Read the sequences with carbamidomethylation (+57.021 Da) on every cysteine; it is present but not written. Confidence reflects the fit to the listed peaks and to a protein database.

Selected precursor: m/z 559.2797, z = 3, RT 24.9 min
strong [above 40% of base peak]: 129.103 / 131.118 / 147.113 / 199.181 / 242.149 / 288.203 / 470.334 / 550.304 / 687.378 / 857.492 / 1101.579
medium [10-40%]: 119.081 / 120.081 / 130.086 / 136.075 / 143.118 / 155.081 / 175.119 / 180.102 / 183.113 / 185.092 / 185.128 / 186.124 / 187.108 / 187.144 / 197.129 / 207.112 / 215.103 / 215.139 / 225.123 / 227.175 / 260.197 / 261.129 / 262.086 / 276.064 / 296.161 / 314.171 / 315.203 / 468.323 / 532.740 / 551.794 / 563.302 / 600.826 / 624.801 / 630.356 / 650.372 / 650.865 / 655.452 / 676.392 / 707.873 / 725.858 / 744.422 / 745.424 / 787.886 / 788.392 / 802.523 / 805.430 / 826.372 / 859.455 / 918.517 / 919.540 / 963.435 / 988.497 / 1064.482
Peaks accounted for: y1-H2O = 129.103; y1-NH3 = 130.086; y1 = 147.113; b2 = 262.086; y3 = 315.203; y10 2+ = 600.826; y12 2+ = 707.873; y6 = 744.422; y13 2+ = 787.886; y13 2+ isotope = 788.392; y7 = 859.455; y8 = 988.497; y9 = 1101.579
Suggested sequence: TCDVVLEDCRIPAK
Probability correct: 0.99
Also possible: none found
PTMs: only the fixed ones | Molecular formula: C69H118N20O24S2 | Explained intensity: 23% | Bond coverage: 9 of 13 | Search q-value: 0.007 | Species: Anaerostipes caccae | Observed mass: 1674.817 Da | Termini: one end was not made by the enzyme | Order not fixed by the main ion series: D3-V4, C9-I11, P12-A13

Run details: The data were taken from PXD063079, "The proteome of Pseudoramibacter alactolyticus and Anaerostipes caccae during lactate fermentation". Species in the dataset: Anaerostipes caccae and Pseudoramibacter alactolyticus. Protein cleavage by trypsin. Acquisition details: instrument Q Exactive, fragmentation HCD.